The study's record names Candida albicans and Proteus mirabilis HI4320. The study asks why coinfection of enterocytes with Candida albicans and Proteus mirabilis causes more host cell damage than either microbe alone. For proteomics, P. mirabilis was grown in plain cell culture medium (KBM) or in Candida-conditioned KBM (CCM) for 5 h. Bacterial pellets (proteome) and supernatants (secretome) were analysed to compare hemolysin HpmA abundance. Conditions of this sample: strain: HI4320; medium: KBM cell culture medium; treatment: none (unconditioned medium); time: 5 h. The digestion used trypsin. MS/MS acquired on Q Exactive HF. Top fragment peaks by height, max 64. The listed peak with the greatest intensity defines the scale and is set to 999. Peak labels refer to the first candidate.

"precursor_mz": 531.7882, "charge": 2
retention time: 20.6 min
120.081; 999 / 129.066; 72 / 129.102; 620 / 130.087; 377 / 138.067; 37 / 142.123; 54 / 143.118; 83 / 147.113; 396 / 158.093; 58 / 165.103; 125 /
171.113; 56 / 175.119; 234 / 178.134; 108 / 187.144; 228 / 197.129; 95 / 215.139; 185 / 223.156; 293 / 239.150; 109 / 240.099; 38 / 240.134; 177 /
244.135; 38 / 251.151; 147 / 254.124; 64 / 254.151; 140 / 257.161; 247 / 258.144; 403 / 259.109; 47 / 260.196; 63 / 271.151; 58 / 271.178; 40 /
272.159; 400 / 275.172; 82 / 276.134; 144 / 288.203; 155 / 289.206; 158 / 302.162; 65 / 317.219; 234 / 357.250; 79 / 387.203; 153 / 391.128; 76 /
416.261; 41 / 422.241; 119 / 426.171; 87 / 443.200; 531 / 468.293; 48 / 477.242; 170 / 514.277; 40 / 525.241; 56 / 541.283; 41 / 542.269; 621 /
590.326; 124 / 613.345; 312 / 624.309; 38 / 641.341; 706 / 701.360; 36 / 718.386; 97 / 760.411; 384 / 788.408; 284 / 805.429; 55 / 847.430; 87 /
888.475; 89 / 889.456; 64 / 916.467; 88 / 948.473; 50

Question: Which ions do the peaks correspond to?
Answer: y1 +K (147.113) | y2 +Q (275.172) | y3 +F (422.241) | b2 +NR (271.151) | b4 +GD (443.200) | b5 +V (542.269) | b6 +V (641.341) | b7 +F (788.408) | b8 +Q (916.467) | y1-H2O (129.102) | y1-NH3 (130.087) | y2-H2O (257.161) | y2-NH3 (258.144) | b2-NH3 (254.124) | b4-NH3 (426.171) | b5-NH3 (525.241) | b6-NH3 (624.309) | a5 (514.277) | a6 (613.345) | a7 (760.411) | a8 (888.475) | internal FQ (276.134) | imm(F) (120.081)

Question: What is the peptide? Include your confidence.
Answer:
- NRGDVVFQK: high, 99%

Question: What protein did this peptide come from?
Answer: Protein CreA (creA, B4EY54, Proteus mirabilis), residues 100 to 108.